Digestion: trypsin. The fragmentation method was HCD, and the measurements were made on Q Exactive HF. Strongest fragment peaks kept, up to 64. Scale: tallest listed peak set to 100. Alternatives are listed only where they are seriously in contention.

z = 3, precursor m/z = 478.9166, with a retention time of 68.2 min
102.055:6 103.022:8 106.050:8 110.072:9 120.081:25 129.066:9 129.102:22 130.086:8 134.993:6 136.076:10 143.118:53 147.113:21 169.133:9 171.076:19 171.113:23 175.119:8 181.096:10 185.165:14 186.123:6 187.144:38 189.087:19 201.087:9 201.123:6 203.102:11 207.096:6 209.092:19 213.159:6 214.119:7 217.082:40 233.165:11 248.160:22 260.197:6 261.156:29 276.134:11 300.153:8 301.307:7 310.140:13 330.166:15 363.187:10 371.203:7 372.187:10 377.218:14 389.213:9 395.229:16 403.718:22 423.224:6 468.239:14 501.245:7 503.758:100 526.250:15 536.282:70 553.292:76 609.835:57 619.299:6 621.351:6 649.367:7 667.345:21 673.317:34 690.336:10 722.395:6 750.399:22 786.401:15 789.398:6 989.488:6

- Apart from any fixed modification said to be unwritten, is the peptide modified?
  No, none to report.

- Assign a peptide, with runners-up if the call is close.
  TDLVAEVASMRSR - almost certain, 99%

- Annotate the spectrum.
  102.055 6 imm(E)
103.022 8 n/a
106.050 8 n/a
110.072 9 n/a
120.081 25 n/a
129.066 9 n/a
129.102 22 n/a
130.086 8 n/a
134.993 6 n/a
136.076 10 n/a
143.118 53 n/a
147.113 21 n/a
169.133 9 n/a
171.076 19 n/a
171.113 23 n/a
175.119 8 y1
181.096 10 n/a
185.165 14 n/a
186.123 6 n/a
187.144 38 n/a
189.087 19 a2
201.087 9 n/a
201.123 6 n/a
203.102 11 n/a
207.096 6 n/a
209.092 19 n/a
213.159 6 n/a
214.119 7 n/a
217.082 40 b2
233.165 11 n/a
248.160 22 n/a
260.197 6 n/a
261.156 29 n/a
276.134 11 n/a
300.153 8 internal-VAE
301.307 7 n/a
310.140 13 n/a
330.166 15 b3
363.187 10 n/a
371.203 7 n/a
372.187 10 n/a
377.218 14 n/a
389.213 9 n/a
395.229 16 n/a
403.718 22 y7^2
423.224 6 n/a
468.239 14 y8^2
501.245 7 n/a
503.758 100 y9^2
526.250 15 n/a
536.282 70 n/a
553.292 76 y10^2
609.835 57 y11^2
619.299 6 y5-NH3
621.351 6 n/a
649.367 7 n/a
667.345 21 y12^2
673.317 34 n/a
690.336 10 y6-NH3
722.395 6 n/a
750.399 22 n/a
786.401 15 n/a
789.398 6 y7-NH3
989.488 6 y9-NH3
Probable co-eluting peptide: GLIFYDTK, 2+, precursor 478.76. Ions: 147.113 is y1 | 171.113 is b2 | 248.160 is y2 | 363.187 is y3 | 526.250 is y4 | 673.317 is y5 | 786.401 is y6